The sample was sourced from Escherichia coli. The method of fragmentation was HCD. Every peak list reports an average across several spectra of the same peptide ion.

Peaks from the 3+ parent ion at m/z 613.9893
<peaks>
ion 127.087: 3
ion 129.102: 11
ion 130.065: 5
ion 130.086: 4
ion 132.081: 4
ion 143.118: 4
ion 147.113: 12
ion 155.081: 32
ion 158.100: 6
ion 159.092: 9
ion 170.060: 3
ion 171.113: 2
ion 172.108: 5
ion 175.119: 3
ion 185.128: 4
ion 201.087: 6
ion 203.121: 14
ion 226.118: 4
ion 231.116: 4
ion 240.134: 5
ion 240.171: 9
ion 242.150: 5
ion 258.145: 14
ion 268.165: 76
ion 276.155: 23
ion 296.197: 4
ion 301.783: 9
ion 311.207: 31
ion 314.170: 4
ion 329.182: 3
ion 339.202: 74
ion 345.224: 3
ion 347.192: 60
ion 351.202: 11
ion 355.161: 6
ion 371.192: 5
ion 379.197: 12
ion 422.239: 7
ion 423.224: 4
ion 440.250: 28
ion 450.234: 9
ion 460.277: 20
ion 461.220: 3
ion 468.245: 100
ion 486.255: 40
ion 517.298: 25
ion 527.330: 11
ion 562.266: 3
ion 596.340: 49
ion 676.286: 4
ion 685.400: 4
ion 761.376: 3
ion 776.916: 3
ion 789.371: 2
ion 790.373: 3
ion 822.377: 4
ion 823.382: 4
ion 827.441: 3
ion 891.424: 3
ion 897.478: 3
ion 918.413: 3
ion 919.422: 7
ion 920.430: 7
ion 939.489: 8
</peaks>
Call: WTGLRPMTPDGTPVVGR
Assignment confidence: 90%
Close rivals: nothing close
Molecular formula: C81H130N24O23S
Theoretical neutral mass: 1838.9461 Da
Backbone bonds with an ion: 6 of 16
Protein match: D-amino acid dehydrogenase (dadA, P0A6J5)
Location: 351-367
Organism: Escherichia coli
Stretches of unproven order: G3-T8, P9-D10, G11-T12, P13-G16
Peak assignments:
159.092,imm W
175.119,y1
296.197,internal-PVV
347.192,b6-H2O++
486.255,internal-RPMT
527.330,y5
685.400,y7
776.916,y15++
827.441,y16++
897.478,y9